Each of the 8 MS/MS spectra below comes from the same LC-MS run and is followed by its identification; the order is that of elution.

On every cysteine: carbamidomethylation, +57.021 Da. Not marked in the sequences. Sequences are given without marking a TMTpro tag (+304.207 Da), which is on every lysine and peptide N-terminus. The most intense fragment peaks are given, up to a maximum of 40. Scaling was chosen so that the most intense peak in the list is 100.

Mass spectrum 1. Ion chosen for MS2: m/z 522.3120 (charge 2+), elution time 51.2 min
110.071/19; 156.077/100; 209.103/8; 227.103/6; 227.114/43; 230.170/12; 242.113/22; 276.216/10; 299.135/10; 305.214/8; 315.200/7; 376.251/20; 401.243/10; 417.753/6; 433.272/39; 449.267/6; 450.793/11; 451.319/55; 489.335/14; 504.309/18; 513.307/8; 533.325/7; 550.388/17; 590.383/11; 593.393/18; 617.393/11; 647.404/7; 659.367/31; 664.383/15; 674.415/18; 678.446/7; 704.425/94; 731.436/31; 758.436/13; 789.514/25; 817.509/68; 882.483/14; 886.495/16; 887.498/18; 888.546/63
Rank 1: ALTGGIAH (firm, 99%)
Bond coverage: 7 of 7
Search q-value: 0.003
Annotation: 110.071 (immonium H), 156.077 (y1), 209.103 (y2-H2O), 227.114 (y2), 305.214 (tag ion), 376.251 (b1), 489.335 (b2), 513.307 (precursor-H2O(2+)), 590.383 (b3), 647.404 (b4), 704.425 (b5), 789.514 (a6), 817.509 (b6), 888.546 (b7)

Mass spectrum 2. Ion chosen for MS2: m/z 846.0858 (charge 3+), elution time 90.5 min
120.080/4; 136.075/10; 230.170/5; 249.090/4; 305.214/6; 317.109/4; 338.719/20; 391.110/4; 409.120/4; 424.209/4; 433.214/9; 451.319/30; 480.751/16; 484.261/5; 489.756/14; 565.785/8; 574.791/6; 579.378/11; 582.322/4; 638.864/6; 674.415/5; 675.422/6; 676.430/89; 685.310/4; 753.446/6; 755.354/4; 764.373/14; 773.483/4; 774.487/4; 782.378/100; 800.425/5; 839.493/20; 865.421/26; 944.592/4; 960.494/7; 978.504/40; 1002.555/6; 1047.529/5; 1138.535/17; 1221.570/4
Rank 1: SQEDTICTM(+15.99)FYYPQK isolated at M+1 (firm, 99%)
Bond coverage: 9 of 14
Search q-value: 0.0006
Annotation: 120.080 (immonium F), 136.075 (immonium Y), 249.090 (int TM(+15.99)), 305.214 (tag ion), 338.719 (y3(2+)), 391.110 (int CTM(+15.99)-H2O), 409.120 (int CTM(+15.99)), 451.319 (y1), 579.378 (y2), 676.430 (y3), 764.373 (b4), 839.493 (y4), 865.421 (b5), 960.494 (b6-H2O), 978.504 (b6), 1002.555 (y5), 1138.535 (b7), 1221.570 (b8-H2O)

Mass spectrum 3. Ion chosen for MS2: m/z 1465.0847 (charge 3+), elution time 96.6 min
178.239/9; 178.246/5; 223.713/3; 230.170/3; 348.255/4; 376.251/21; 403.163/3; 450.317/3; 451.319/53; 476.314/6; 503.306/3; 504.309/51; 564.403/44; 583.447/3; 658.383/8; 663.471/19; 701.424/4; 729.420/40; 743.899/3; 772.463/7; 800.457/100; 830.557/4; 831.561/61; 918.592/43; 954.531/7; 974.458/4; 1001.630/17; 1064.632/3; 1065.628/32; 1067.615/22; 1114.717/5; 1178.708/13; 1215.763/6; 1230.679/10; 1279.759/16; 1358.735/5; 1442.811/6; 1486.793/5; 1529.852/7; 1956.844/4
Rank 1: AQPGAAPGIYQQSAEASSSQGTAANSQSYTIM(+15.99)SPAVLK isolated at M+1 (firm, 98%)
Bond coverage: 20 of 37
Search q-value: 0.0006
Annotation: 348.255 (a1), 376.251 (b1), 403.163 (int M(+15.99)SPA), 451.319 (y1), 476.314 (a2), 504.309 (b2), 564.403 (y2), 658.383 (b4), 663.471 (y3), 701.424 (a5), 729.420 (b5), 772.463 (a6), 800.457 (b6), 831.561 (y5), 918.592 (y6), 954.531 (b8), 1001.630 (y7-CH4SO), 1065.628 (y7), 1067.615 (b9), 1114.717 (y8-CH4SO), 1178.708 (y8), 1215.763 (y9-CH4SO), 1230.679 (b10), 1279.759 (y9), 1358.735 (b11), 1442.811 (y10), 1486.793 (b12), 1529.852 (y11)

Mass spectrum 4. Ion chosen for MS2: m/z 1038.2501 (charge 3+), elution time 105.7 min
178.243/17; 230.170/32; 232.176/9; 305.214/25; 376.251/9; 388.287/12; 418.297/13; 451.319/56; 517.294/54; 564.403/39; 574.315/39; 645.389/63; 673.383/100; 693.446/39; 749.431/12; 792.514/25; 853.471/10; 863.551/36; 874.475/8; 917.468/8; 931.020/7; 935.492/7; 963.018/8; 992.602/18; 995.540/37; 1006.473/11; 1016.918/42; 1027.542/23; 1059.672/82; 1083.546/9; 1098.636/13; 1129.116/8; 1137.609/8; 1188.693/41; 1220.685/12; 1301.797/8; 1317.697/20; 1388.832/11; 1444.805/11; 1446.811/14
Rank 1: PDGVPM(+15.99)PDKYSLEPVAVELK (firm, 98%)
Bond coverage: 14 of 19
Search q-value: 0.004
Annotation: 305.214 (tag ion), 451.319 (y1), 517.294 (b2), 564.403 (y2), 574.315 (b3), 645.389 (a4), 673.383 (b4), 693.446 (y3), 792.514 (y4), 853.471 (b6-CH4SO), 863.551 (y5), 917.468 (b6), 963.018 (b12(2+)), 992.602 (y12(2+)), 1016.918 (precursor-CH4SO(3+)), 1027.542 (b13(2+)), 1059.672 (y7), 1098.636 (y14(2+)), 1188.693 (y16-CH4SO(2+)), 1220.685 (y16(2+)), 1301.797 (y9), 1388.832 (y10)

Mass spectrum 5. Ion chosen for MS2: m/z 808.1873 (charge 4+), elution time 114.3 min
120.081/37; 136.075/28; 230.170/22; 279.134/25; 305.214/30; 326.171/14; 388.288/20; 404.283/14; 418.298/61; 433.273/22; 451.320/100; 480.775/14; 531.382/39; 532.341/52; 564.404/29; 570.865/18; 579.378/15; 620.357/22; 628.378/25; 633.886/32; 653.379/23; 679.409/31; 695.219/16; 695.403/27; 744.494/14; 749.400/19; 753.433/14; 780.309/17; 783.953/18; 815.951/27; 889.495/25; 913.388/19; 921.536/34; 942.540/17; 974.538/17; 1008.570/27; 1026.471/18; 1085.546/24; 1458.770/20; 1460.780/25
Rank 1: QVFEISSGEGFLDM(+15.99)IDKEQK isolated at M+1 (firm, 99%)
Bond coverage: 11 of 19
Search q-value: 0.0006
Annotation: 120.081 (immonium F), 305.214 (tag ion), 433.273 (b1), 451.320 (y1), 532.341 (b2), 570.865 (y4(2+)), 579.378 (y2), 628.378 (y5(2+)), 679.409 (b3), 783.953 (y8-CH4SO(2+)), 815.951 (y8(2+)), 921.536 (b5), 942.540 (y11-CH4SO(2+)), 974.538 (y11(2+)), 1008.570 (b6)

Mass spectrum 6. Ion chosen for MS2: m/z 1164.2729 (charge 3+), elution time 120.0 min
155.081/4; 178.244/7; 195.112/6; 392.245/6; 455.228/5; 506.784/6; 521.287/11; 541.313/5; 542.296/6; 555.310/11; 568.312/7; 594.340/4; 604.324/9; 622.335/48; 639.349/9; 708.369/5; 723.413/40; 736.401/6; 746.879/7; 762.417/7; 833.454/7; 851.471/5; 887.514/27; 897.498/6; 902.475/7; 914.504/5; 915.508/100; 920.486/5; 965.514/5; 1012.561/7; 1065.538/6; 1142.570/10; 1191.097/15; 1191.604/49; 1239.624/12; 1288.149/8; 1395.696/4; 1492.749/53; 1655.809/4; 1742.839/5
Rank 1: SETPPVPPPPPYLASYPGFPENGAPGPPISR isolated at M+1 (firm, 99%)
Bond coverage: 15 of 30
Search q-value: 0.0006
Annotation: 155.081 (int PG), 195.112 (int PP), 392.245 (b1), 455.228 (int PPPY), 521.287 (b2), 542.296 (int PPYLA), 568.312 (int PPPYL), 594.340 (a3), 604.324 (b3-H2O), 622.335 (b3), 639.349 (int PPPYLA), 723.413 (y7), 746.879 (y15(2+)), 833.454 (y9-H2O), 851.471 (y9), 887.514 (a6), 897.498 (b6-H2O), 915.508 (b6), 965.514 (y10), 1012.561 (b7), 1142.570 (y22(2+)), 1191.097 (y23(2+)), 1191.604 (y12), 1239.624 (y24(2+)), 1288.149 (y25(2+)), 1395.696 (y14), 1492.749 (y15), 1655.809 (y16), 1742.839 (y17)

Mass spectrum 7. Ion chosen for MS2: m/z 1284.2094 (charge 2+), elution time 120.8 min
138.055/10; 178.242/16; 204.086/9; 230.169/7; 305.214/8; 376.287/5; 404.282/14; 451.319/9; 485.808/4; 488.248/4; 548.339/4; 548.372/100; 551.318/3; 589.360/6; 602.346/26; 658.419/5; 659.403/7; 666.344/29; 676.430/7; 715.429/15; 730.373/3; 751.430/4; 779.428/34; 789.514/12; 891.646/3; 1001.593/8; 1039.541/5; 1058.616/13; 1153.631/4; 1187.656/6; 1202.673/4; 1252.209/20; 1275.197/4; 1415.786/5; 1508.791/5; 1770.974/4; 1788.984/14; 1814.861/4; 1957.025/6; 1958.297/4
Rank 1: VM(+15.99)DIPYLNLEGPDLQPK isolated at M+1 (firm, 99%)
Bond coverage: 12 of 16
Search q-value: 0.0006
Annotation: 305.214 (tag ion), 376.287 (a1), 404.282 (b1), 451.319 (y1), 488.248 (int PYLN), 548.372 (y2), 551.318 (b2), 602.346 (b3-CH4SO), 658.419 (y3-H2O), 659.403 (y3-NH3), 666.344 (b3), 676.430 (y3), 715.429 (b4-CH4SO), 730.373 (int PYLNLE), 751.430 (a4), 779.428 (b4), 789.514 (y4), 1001.593 (y6), 1039.541 (b6), 1058.616 (y7), 1187.656 (y8), 1202.673 (b8-CH4SO), 1275.197 (precursor-NH3(2+)), 1508.791 (b10)

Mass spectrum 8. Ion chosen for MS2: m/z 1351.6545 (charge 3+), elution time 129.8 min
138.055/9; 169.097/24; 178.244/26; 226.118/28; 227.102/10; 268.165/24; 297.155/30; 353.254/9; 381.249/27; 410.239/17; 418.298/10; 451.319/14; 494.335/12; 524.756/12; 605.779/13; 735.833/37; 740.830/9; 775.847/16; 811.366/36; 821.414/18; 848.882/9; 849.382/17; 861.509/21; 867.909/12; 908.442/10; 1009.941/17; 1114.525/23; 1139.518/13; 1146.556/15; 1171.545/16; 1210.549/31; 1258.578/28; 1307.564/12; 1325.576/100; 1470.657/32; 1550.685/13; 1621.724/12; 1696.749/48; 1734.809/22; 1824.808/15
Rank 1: LDCGASCAADPGAALPAVLLGAPEPDSGPGPTQGSWER isolated at M+1 (good, 90%)
Bond coverage: 15 of 37
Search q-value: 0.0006
Annotation: 169.097 (int PA), 226.118 (int PGA), 227.102 (int PE), 268.165 (int PAV), 297.155 (int PGAA), 381.249 (int LPAV), 410.239 (int PGAAL), 418.298 (b1), 494.335 (int PAVLL), 735.833 (y14(2+)), 821.414 (b5), 848.882 (y16(2+)), 849.382 (y16(2+) 13C), 908.442 (b6), 1114.525 (y10), 1139.518 (b8), 1171.545 (y11), 1210.549 (b9), 1258.578 (y12), 1307.564 (b10-H2O), 1325.576 (b10), 1470.657 (y14), 1550.685 (b13), 1621.724 (b14), 1696.749 (y16), 1734.809 (b15), 1824.808 (y18)

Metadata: The specimen is from Homo sapiens. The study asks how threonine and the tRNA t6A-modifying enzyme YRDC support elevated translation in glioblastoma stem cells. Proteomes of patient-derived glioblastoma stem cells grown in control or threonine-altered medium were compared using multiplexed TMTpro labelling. Conditions of this sample: strain: GSC456; material: glioblastoma stem cells; health: glioblastoma; fraction: 04. Proteins were subjected to digestion with trypsin. Instrument and fragmentation method: Orbitrap Fusion Lumos, HCD.